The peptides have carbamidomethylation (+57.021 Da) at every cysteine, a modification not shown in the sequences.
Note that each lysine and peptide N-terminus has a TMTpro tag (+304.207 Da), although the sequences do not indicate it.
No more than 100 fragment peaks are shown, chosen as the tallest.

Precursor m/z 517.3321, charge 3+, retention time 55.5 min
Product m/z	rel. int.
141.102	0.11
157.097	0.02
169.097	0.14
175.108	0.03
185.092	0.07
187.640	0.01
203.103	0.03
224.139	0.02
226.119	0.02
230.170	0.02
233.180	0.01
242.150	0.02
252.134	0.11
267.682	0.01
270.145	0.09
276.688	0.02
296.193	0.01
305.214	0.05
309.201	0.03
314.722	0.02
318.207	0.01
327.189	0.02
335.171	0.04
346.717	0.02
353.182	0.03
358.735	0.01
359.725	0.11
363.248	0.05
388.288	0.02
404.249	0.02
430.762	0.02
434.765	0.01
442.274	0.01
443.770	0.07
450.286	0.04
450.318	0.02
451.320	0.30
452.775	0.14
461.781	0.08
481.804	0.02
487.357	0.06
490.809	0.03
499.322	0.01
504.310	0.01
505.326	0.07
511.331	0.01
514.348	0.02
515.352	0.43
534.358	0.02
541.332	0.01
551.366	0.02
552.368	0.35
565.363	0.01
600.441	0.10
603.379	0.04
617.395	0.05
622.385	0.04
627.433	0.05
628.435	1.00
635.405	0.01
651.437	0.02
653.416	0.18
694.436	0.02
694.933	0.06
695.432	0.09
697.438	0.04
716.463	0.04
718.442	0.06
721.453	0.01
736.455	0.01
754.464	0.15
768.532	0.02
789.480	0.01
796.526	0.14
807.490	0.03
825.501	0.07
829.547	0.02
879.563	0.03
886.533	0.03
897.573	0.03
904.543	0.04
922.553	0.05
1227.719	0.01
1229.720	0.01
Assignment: PLLPATTTK
Confidence: near certain
PTMs: only the fixed ones; Molecular formula: C59[13C]14H126N12[15N]4O19; Monoisotopic mass: 1548.9736 Da; Precursor mass error: +0.5 ppm; Share of listed intensity explained: 73%; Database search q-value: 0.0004; Protein match: PH and SEC7 domain-containing protein 3 (Psd3, Q2PFD7); Position in protein: 907-915; Organism: Mus musculus; Stretches of unproven order: P1-L2
Assignments:
  451.32 y1+ +K
  552.37 y2+ +T
  276.69 y2++
  653.42 y3+ +T
  754.46 y4+ +T
  825.50 y5+ +A
  922.55 y6+ +P
  461.78 y6++
  515.35 b2+ +PL
  628.44 b3+ +L
  796.53 b5+ +PA
  897.57 b6+ +T
  534.36 y2-H2O+
  267.68 y2-H2O++
  635.41 y3-H2O+
  318.21 y3-H2O++
  736.46 y4-H2O+
  807.49 y5-H2O+
  404.25 y5-H2O++
  904.54 y6-H2O+
  452.78 y6-H2O++
  879.56 b6-H2O+
  487.36 a2+
  600.44 a3+
  768.53 a5+
  511.33 parent-H2O+++
  141.10 internal-PA-CO
  169.10 internal-PA
  175.11 internal-TT-CO
  185.09 internal-TT-H2O
  203.10 internal-TT
  252.13 internal-PAT-H2O
  270.15 internal-PAT
  305.21 intact tag

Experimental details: Biological source: Mus musculus. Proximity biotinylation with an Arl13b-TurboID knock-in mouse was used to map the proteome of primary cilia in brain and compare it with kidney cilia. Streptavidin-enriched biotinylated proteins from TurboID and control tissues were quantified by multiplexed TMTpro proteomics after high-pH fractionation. Conditions of this sample: extract: streptavidin-enriched biotinylated proteins; fraction: fraction 10. Proteins were digested with trypsin. The fragmentation method was HCD.